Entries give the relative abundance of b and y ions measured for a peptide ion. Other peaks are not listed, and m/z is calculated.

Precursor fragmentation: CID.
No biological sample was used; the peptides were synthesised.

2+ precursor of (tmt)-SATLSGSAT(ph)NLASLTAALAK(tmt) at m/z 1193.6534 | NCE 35
376.2757 : 310 = y1
388.2393 : 80 = b2
447.3128 : 320 = y2
489.2870 : 260 = b3
560.3969 : 330 = y3
594.3817 : 40 = y10++
602.3711 : 320 = b4
631.4340 : 280 = y4
651.4031 : 10 = y11++
689.4031 : 310 = b5
702.4711 : 340 = y5
746.4246 : 150 = b6
777.4287 : 20 = y13++
803.5188 : 529 = y6
820.9447 : 90 = y14++
833.4566 : 250 = b7
849.4554 : 50 = y15++
904.4937 : 230 = b8
916.6029 : 400 = y7
949.5135 : 130 = y17++
1000.0374 : 100 = y18++
1003.6349 : 639 = y8
1035.5559 : 70 = y19++
1074.6720 : 569 = y9
1085.5077 : 80 = b9
1199.5507 : 50 = b10
1301.7991 : 999 = y11
1312.6348 : 190 = b11
1383.6719 : 230 = b12
1470.7039 : 30 = b13
1482.8130 : 80 = y12
1553.8501 : 50 = y13
1583.7880 : 50 = b14
1640.8822 : 90 = y14
1684.8356 : 30 = b15
1697.9037 : 120 = y15
1755.8727 : 40 = b16
1784.9357 : 100 = y16
1826.9098 : 90 = b17
1898.0198 : 50 = y17
1939.9939 : 100 = b18
1999.0674 : 30 = y18

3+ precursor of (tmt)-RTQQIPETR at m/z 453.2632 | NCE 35
175.1190 : 50 = y1
251.6346 : 20 = y4++
276.1666 : 619 = y2
308.1924 : 20 = b3++
372.2217 : 70 = b4++
386.2713 : 10 = b1
405.2092 : 20 = y3
428.7637 : 160 = b5++
436.2352 : 70 = y7++
477.2901 : 50 = b6++
487.3190 : 20 = b2
502.2620 : 170 = y4
541.8114 : 999 = b7++
592.3353 : 90 = b8++
615.3776 : 30 = b3
743.4046 : 20 = y6
856.5202 : 30 = b5

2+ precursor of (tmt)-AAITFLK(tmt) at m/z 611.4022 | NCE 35
301.2073 : 310 = b1
372.2444 : 629 = b2
376.2757 : 440 = y1
485.3285 : 679 = b3
489.3598 : 340 = y2
586.3762 : 290 = b4
636.4282 : 360 = y3
733.4446 : 260 = b5
737.4759 : 999 = y4
846.5287 : 270 = b6
850.5599 : 460 = y5
921.5970 : 400 = y6

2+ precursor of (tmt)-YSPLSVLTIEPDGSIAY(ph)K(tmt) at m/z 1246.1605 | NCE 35
376.2757 : 200 = y1
393.2336 : 50 = b1
480.2656 : 150 = b2
577.3184 : 10 = b3
619.3054 : 140 = y2
690.4024 : 140 = b4
701.3469 : 160 = y10++
751.8707 : 50 = y11++
777.4344 : 200 = b5
803.4266 : 140 = y4
808.4127 : 60 = y12++
876.5028 : 370 = b6
890.4586 : 110 = y5
947.4800 : 999 = y6
958.0050 : 60 = y15++
989.5869 : 579 = b7
1006.5314 : 40 = y16++
1050.0474 : 80 = y17++
1062.5070 : 200 = y7
1090.6345 : 529 = b8
1159.5598 : 939 = y8
1203.7186 : 749 = b9
1288.6024 : 170 = y9
1332.7612 : 859 = b10
1401.6864 : 170 = y10
1429.8140 : 30 = b11
1502.7341 : 300 = y11
1544.8409 : 539 = b12
1601.8624 : 40 = b13
1615.8181 : 220 = y12
1688.8944 : 20 = b14
1714.8866 : 30 = y13
1801.9785 : 130 = b15
1873.0156 : 50 = b16
1915.0027 : 30 = y15

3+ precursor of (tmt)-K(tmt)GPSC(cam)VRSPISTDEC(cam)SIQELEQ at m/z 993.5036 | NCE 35
371.2548 : 28 = b3++
587.4281 : 55 = b1
622.3709 : 83 = b7++
646.3043 : 28 = y5
665.8869 : 55 = b8++
770.9553 : 416 = b10++
814.4714 : 166 = b11++
828.5344 : 28 = b4
922.5087 : 777 = b13++
1067.0453 : 111 = b15++
1087.6334 : 28 = b6
1110.5613 : 194 = b16++
1135.4935 : 28 = y9
1167.1033 : 999 = b17++
1168.0306 : 194 = y20++
1231.1326 : 749 = b18++
1295.6539 : 860 = b19++
1352.1959 : 416 = b20++
1416.7173 : 194 = b21++

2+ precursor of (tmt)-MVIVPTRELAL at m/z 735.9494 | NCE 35
301.1870 : 10 = y5++
361.2107 : 440 = b1
460.2791 : 509 = b2
506.3135 : 10 = y9++
513.8202 : 190 = b7++
555.8477 : 70 = y10++
573.3632 : 579 = b3
578.3415 : 240 = b8++
601.3668 : 40 = y5
634.8835 : 340 = b9++
670.4021 : 879 = b10++
672.4316 : 999 = b4
702.4145 : 100 = y6
799.4672 : 789 = y7
870.5320 : 40 = b6
898.5356 : 470 = y8
1011.6197 : 559 = y9
1110.6881 : 450 = y10
1268.7598 : 10 = b9

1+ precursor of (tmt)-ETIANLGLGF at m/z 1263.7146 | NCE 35
359.2128 : 20 = b1
460.2605 : 110 = b2
573.3445 : 200 = b3
644.3817 : 280 = b4
758.4246 : 619 = b5
871.5087 : 719 = b6
905.5091 : 10 = y9
928.5301 : 679 = b7
1041.6141 : 999 = b8
1098.6356 : 569 = b9

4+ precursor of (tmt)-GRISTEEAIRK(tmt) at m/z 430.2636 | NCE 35
188.6415 : 43 = y1++
222.1500 : 174 = b2++
287.1917 : 43 = b1
323.2341 : 43 = y3++
358.7527 : 999 = y4++
359.2151 : 521 = y7+++
372.7319 : 43 = b5++
376.2757 : 434 = y1
437.2532 : 478 = b6++
448.2595 : 348 = b10+++
487.7953 : 478 = y6++
501.7745 : 956 = b7++
532.3768 : 87 = y2
537.2931 : 999 = b8++
538.3191 : 608 = y7++
581.8351 : 304 = y8++
593.8351 : 217 = b9++
638.3771 : 261 = y9++

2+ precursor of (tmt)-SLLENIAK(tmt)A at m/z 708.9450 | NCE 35
317.2022 : 160 = b1
430.2863 : 250 = b2
447.3128 : 190 = y2
518.3500 : 360 = y3
543.3704 : 240 = b3
631.4340 : 170 = y4
664.4211 : 999 = b8++
672.4130 : 320 = b4
745.4769 : 310 = y5
786.4559 : 250 = b5
874.5195 : 270 = y6
899.5400 : 250 = b6
970.5771 : 170 = b7
987.6036 : 260 = y7
1100.6876 : 110 = y8

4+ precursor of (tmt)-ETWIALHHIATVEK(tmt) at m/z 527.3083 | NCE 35
253.1628 : 22 = y2++
302.6970 : 87 = y3++
353.2209 : 87 = y4++
376.2757 : 467 = y1
388.7394 : 22 = y5++
444.2538 : 152 = b9+++
445.2814 : 33 = y6++
449.9364 : 33 = y10+++
460.2605 : 22 = b2
467.9329 : 423 = b10+++
487.6311 : 174 = y11+++
501.6154 : 478 = b11+++
505.3183 : 999 = y2
513.8109 : 22 = y7++
534.6382 : 87 = b12+++
540.8056 : 22 = b7++
577.6524 : 206 = b13+++
582.3403 : 98 = y8++
604.3867 : 119 = y3
609.3351 : 195 = b8++
638.8824 : 87 = y9++
646.3398 : 163 = b3
665.8771 : 282 = b9++
674.4009 : 228 = y10++
701.3956 : 630 = b10++
705.4344 : 98 = y4
730.9430 : 43 = y11++
751.9195 : 348 = b11++
759.4238 : 65 = b4
776.4716 : 11 = y5
801.4537 : 76 = b12++
830.4610 : 54 = b5
943.5450 : 11 = b6

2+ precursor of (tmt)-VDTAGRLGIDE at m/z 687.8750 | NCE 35
329.2386 : 40 = b1
415.2401 : 50 = b6++
444.2656 : 190 = b2
500.2929 : 20 = b8++
545.3132 : 20 = b3
546.2770 : 10 = y5
556.8349 : 30 = b9++
614.3484 : 999 = b10++
616.3503 : 40 = b4
673.3718 : 10 = b5
759.3995 : 20 = y7
830.4366 : 30 = y8
931.4843 : 200 = y9
1046.5112 : 70 = y10

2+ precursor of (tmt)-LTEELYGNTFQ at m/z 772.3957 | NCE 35
294.1448 : 212 = y2
343.2543 : 100 = b1
395.1925 : 125 = y3
444.3019 : 12 = b2
509.2354 : 50 = y4
566.2569 : 437 = y5
573.3445 : 75 = b3
702.3871 : 125 = b4
729.3203 : 487 = y6
815.4712 : 599 = b5
842.4043 : 100 = y7
971.4469 : 50 = y8
978.5345 : 999 = b6
1035.5560 : 137 = b7
1100.4895 : 25 = y9
1149.5989 : 337 = b8
1201.5371 : 50 = y10
1250.6466 : 475 = b9
1397.7150 : 599 = b10